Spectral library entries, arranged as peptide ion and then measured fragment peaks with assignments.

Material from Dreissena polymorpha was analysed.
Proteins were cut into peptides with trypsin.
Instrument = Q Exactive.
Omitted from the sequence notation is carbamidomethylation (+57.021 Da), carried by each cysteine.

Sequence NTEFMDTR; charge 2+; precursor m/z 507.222
[72.081]=7.2
[74.061]=12.0 <imm. T>
[84.045]=9.8 <imm. E-H2O>
[84.081]=10.2
[86.097]=22.1
[87.056]=9.4 <a1>
[88.040]=15.9 <imm. D>
[102.055]=10.9 <imm. E>
[104.053]=5.7 <imm. M>
[110.072]=47.7
[115.087]=1.8
[120.081]=18.5 <imm. F>
[127.086]=3.3
[129.066]=6.0
[129.102]=9.1
[130.086]=3.5
[136.076]=6.6
[143.081]=14.8
[147.113]=3.7
[153.066]=3.4
[157.134]=1.9
[158.092]=4.6 <y1-NH3>
[159.113]=15.8
[169.133]=3.0
[171.076]=15.8
[175.119]=17.8 <y1>
[181.061]=3.7
[187.108]=7.2
[188.102]=19.7 <a2>
[198.087]=9.6 <b2-H2O>
[199.071]=7.8 <b2-NH3>
[203.102]=5.3 <internal TE-CO>
[213.012]=4.2
[213.036]=2.8
[213.087]=5.6 <internal TE-H2O>
[216.098]=18.4 <b2>
[231.096]=3.5 <internal TE>
[251.121]=1.6
[259.139]=4.6 <y2-NH3>
[267.060]=3.3
[276.166]=100.0 <y2>
[299.134]=4.1
[300.119]=5.5
[327.130]=5.5 <b3-H2O>
[328.114]=3.3 <b3-NH3>
[345.141]=3.3 <b3>
[391.195]=10.5 <y3>
[393.251]=1.9
[473.282]=3.8
[475.703]=1.6
[522.234]=16.0 <y4>
[627.357]=1.8
[644.385]=2.0
[646.404]=3.6
[669.301]=40.4 <y5>
[672.414]=3.4
[698.392]=3.2
[715.415]=4.2
[780.333]=5.0 <y6-H2O>
[785.495]=3.4
[798.343]=26.6 <y6>
[811.475]=4.6
[828.506]=4.4
[909.372]=5.3
P(correct): 99%

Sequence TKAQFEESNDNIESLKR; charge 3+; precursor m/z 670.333
[147.113]=10.0
[159.091]=9.4
[173.128]=12.1
[175.119]=100.0 <y1>
[183.077]=7.6
[185.129]=7.9
[200.102]=29.1
[201.123]=9.6
[212.139]=9.7 <b2-H2O>
[230.150]=22.2 <b2>
[244.092]=11.4
[251.150]=13.8
[258.107]=8.5
[272.168]=18.0
[273.133]=11.3
[276.166]=7.7
[277.117]=9.2
[283.176]=9.9 <b3-H2O>
[301.186]=8.7 <b3>
[324.686]=7.3
[338.679]=8.4
[360.029]=11.3
[361.026]=9.3
[367.190]=44.2
[387.712]=7.3
[423.732]=9.1
[455.259]=38.5
[503.333]=41.0 <y4>
[510.270]=7.9
[535.166]=10.8
[539.294]=12.2
[551.332]=24.1
[577.301]=11.5
[590.346]=10.6
[590.676]=14.1
[605.342]=9.6
[632.372]=93.5 <y5>
[661.312]=31.5
[665.322]=7.8
[705.360]=8.5 <b6>
[730.425]=23.6
[731.414]=25.1
[745.449]=32.1 <y6>
[773.420]=39.8
[780.393]=24.8
[823.435]=8.1
[844.446]=10.1
[859.501]=10.5 <y7>
[860.487]=9.8
[881.391]=8.1
[890.435]=8.1 <y15++>
[899.435]=9.9
[910.502]=10.1
[940.475]=9.9
[967.451]=8.1
[974.526]=8.8 <y8>
[983.481]=11.0
[1053.540]=9.8
[1079.527]=9.6
[1088.562]=13.7 <y9>
[1090.551]=14.0
[1103.533]=8.3
[1175.595]=12.8 <y10>
[1264.538]=8.4 <b11>
P(correct): 90%

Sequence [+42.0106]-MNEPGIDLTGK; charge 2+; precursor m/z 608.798
[84.045]=11.5 <imm. E-H2O>
[84.081]=27.0 <imm. K-NH3>
[86.097]=100.0 <imm. L/I>
[87.056]=17.0 <imm. N>
[98.060]=3.1
[101.071]=6.1
[102.055]=13.2 <imm. E>
[104.053]=14.5 <imm. M>
[110.072]=21.3
[120.081]=55.7
[127.087]=6.5
[129.066]=3.0
[129.102]=45.4 <y1-H2O>
[130.086]=7.2 <y1-NH3>
[136.076]=35.8
[146.063]=11.0 <a1>
[147.113]=11.8 <y1>
[157.134]=6.5
[159.076]=5.6
[159.092]=6.8
[173.128]=2.9
[174.058]=23.6 <b1>
[175.119]=30.3
[185.129]=3.0
[185.165]=5.9
[187.072]=12.7
[187.144]=9.6
[199.071]=7.0
[199.181]=7.4
[201.124]=8.5
[204.134]=5.3 <y2>
[214.222]=7.1
[215.139]=9.2
[216.098]=12.1
[223.156]=3.0
[225.043]=2.9
[226.082]=18.6
[240.099]=2.8
[240.134]=3.5
[244.092]=47.6
[251.150]=5.2
[288.100]=15.2 <b2>
[290.143]=2.8
[305.182]=6.2 <y3>
[315.165]=13.8
[343.160]=9.8
[383.192]=12.1 <internal PGID>
[400.729]=7.2 <y8++>
[418.264]=5.5 <y4>
[532.271]=8.4
[533.287]=9.5 <y5>
[634.346]=10.0
[647.301]=2.9
[672.348]=5.8
[689.374]=19.7
[703.396]=7.7 <y7>
[718.337]=8.8
[734.422]=3.2
[747.424]=3.2
[760.411]=21.7
[782.435]=3.2 <y8-H2O>
[800.452]=42.9 <y8>
[831.416]=2.8
[873.497]=28.2
P(correct): 99%